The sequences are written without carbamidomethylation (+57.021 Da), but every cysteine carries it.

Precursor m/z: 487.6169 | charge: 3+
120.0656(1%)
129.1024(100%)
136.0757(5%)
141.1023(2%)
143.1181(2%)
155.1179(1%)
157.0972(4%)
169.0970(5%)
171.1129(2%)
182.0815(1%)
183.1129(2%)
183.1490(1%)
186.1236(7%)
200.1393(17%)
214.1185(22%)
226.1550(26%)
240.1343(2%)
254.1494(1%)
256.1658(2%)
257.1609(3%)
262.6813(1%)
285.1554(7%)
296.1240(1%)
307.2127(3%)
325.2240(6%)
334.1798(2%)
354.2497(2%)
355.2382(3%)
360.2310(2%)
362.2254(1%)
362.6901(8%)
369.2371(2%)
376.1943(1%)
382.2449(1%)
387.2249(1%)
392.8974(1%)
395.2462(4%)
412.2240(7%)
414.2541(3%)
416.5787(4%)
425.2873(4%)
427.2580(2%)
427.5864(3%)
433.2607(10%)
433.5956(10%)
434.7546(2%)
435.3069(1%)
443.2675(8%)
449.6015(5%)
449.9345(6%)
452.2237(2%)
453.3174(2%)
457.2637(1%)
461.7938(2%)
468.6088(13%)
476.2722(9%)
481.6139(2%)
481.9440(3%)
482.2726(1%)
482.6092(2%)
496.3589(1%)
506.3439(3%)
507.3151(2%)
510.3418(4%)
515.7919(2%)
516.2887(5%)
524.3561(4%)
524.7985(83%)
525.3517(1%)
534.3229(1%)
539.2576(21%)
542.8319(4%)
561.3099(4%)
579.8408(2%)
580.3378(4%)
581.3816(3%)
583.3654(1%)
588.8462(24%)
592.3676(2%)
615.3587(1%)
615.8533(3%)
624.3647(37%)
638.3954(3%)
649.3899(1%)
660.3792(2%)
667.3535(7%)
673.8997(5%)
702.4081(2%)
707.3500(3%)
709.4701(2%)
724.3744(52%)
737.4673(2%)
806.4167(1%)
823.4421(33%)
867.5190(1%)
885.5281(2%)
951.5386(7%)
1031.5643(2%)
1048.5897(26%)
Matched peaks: 129.1024 [internal GV-CO], 136.0757 [immonium Y], 143.1181 [internal VA-CO], 157.0972 [internal GV], 171.1129 [internal VA], 182.0815 [y1], 186.1236 [a3], 200.1393 [internal AK], 214.1185 [b3], 226.1550 [internal KP], 257.1609 [a4], 285.1554 [b4], 296.1240 [y2], 325.2240 [internal PKV], 334.1798 [y5++], 354.2497 [internal KPK], 360.2310 [b8-H2O++], 362.6901 [y6++], 369.2371 [b8++], 382.2449 [internal PKVG], 412.2240 [y7++], 416.5787 [y11+++], 425.2873 [internal AKPK], 449.6015 [y12+++], 449.9345 [y12+++ isotope], 452.2237 [y3], 453.3174 [internal KPKV], 461.7938 [b10++], 468.6088 [y13+++], 476.2722 [y8++], 481.6139 [parent-H2O+++], 481.9440 [parent-NH3+++], 510.3418 [internal PKVGK], 515.7919 [y9-H2O++], 516.2887 [y9-NH3++], 524.7985 [y9++], 539.2576 [y4], 579.8408 [y10-H2O++], 580.3378 [y10-NH3++], 583.3654 [b12++], 588.8462 [y10++], 615.3587 [y11-H2O++], 615.8533 [y11-NH3++], 624.3647 [y11++], 638.3954 [b7], 667.3535 [y5], 673.8997 [y12++], 702.4081 [y13++], 707.3500 [y6-NH3], 709.4701 [a8], 724.3744 [y6], 737.4673 [b8], 806.4167 [y7-NH3], 823.4421 [y7], 951.5386 [y8], 1031.5643 [y9-NH3], 1048.5897 [y9]
Likeliest peptide: GGVAKPKVGKSRNY (prob. 99%)
PTMs: none
From protein: Large ribosomal subunit protein eL6 (LOC113503104, A0A7E5WJ27)
Taxon: Trichoplusia ni
Precursor neutral mass: 1459.829 Da
Peptide ends: one end was not made by the enzyme
Order taken from the database: none

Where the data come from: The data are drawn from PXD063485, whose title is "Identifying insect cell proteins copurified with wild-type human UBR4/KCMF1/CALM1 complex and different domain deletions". Sample source (organism): Trichoplusia ni. Sample details: strain: High Five cells; material: purified recombinant human UBR4/KCMF1/CALM1 complex with copurified insect proteins; extract: HisTrap affinity and size-exclusion purification. The protease used was Asp-N. Acquisition details: instrument Orbitrap Exploris 480, fragmentation HCD.